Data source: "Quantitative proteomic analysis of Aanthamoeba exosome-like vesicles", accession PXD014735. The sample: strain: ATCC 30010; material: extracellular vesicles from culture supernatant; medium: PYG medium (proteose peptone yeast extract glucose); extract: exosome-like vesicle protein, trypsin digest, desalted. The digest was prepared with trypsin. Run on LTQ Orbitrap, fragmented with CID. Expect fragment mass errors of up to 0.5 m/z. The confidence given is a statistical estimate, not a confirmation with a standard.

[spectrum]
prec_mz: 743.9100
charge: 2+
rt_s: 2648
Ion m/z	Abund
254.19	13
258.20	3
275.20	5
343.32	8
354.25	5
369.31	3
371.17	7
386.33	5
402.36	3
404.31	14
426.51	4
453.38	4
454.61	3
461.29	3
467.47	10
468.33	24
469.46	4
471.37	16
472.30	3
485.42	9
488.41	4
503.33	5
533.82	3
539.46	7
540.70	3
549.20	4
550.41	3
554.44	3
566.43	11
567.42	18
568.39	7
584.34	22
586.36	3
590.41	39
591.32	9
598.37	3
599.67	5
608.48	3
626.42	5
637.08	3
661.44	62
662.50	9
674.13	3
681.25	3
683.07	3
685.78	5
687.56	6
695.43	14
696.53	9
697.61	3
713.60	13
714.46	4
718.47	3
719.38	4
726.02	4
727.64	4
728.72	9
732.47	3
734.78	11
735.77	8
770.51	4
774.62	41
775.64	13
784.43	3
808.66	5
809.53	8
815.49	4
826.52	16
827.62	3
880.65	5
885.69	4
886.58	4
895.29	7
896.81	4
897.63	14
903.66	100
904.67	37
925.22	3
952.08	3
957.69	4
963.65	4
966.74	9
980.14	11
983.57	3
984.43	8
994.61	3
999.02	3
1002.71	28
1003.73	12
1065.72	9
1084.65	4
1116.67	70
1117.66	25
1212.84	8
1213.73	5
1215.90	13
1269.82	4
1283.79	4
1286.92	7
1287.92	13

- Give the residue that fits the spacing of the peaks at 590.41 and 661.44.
  gap=71.03; residue=alanine (A); residue mass=71.04

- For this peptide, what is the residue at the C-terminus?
  Lysine (K)

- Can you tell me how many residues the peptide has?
  A total of 15 residues.

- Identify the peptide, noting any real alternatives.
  {"ISAVNVEIASVEAGK": "99%"}

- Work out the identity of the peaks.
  {"y3": 275.20, "y4": 404.31, "y5": 503.33, "y6": 590.41, "y7": 661.44, "y8": 774.62, "y9": 903.66, "y10": 1002.71, "y11": 1116.67, "y12": 1215.90, "y13": 1286.92, "b5": 485.42, "b6": 584.34, "b7": 713.60, "b8": 826.52, "b9": 897.63, "b12": 1212.84, "b13": 1283.79, "y3-NH3": 258.20, "y4-H2O": 386.33, "y9-NH3": 886.58, "y13-NH3": 1269.82, "b3-H2O": 254.19, "b5-H2O": 467.47, "b5-NH3": 468.33, "b6-H2O": 566.43, "b6-NH3": 567.42, "b7-H2O": 695.43, "b8-H2O": 808.66, "b8-NH3": 809.53, "b9-NH3": 880.65, "b10-H2O": 966.74, "b11-H2O": 1065.72, "a4": 343.32, "precursor-H2O(2+)": 734.78, "b5-NH3 iso1": 469.46, "b6-NH3 iso1": 568.39, "y6 iso1": 591.32, "y7 iso1": 662.50, "b7 iso1": 714.46, "y8 iso1": 775.64, "b8 iso1": 827.62, "y9 iso1": 904.67, "y10 iso1": 1003.73, "y11 iso1": 1117.66, "b12 iso1": 1213.73}